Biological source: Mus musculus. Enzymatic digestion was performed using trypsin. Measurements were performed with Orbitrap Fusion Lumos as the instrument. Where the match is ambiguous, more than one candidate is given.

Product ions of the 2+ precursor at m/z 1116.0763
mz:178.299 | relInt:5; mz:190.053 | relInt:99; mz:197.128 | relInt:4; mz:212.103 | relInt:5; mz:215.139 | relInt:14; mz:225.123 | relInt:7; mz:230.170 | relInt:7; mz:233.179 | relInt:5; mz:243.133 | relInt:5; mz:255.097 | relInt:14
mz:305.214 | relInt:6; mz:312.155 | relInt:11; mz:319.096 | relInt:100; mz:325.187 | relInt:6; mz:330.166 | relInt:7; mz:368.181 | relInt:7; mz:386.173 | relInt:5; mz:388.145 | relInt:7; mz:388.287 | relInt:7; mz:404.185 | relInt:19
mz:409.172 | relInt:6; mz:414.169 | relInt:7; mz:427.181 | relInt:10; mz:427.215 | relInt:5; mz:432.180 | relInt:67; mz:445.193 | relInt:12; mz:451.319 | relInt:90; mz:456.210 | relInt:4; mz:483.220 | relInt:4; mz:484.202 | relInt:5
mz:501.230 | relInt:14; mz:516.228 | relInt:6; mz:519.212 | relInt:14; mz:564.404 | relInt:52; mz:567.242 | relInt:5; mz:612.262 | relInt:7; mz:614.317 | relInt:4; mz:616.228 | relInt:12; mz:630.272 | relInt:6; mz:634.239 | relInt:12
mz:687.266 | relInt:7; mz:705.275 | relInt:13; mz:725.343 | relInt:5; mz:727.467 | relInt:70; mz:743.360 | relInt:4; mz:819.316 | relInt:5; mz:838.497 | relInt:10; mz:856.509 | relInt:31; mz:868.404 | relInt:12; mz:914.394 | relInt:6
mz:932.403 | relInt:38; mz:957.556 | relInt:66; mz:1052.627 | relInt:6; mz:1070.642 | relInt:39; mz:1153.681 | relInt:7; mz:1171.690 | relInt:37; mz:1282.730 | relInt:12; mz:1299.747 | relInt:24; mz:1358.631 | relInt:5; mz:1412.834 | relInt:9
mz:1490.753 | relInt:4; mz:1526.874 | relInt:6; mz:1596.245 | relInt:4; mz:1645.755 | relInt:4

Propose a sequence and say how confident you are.
[Acetyl]-M[Oxidation]ELSDANLQTLTEYLK[TMTpro]
Probability correct: 99%
Alternatives: nothing close

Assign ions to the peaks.
b1 190.053
int(TL-H2O) 197.128
int(TL) 215.139
int(EL-H2O) 225.123
int(EL) 243.133
b2-CH4SO 255.097
cleaved tag 305.214
int(ELS-H2O) 312.155
b2 319.096
int(ELS) 330.166
b3-CH4SO 368.181
int(SDAN) 388.145
a3 404.185
b3-H2O 414.169
b3 432.180
int(ELSD) 445.193
y1 451.319
b4 519.212
y2 564.404
b5-H2O 616.228
b5 634.239
b6-H2O 687.266
b6 705.275
y3 727.467
b7 819.316
y4-H2O 838.497
y4 856.509
b8-CH4SO 868.404
b8-H2O 914.394
b8 932.403
y5 957.556
y6-H2O 1052.627
y6 1070.642
y7-H2O 1153.681
y7 1171.690
y8-NH3 1282.730
y8 1299.747
y9 1412.834
y10 1526.874

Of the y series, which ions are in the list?
y1, y2, y3, y4, y5, y6, y7, y8, y9 and y10.

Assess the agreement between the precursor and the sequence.
The calculated m/z equals 1116.0755; accordingly, the error equals +0.8 ppm.

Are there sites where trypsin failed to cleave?
None.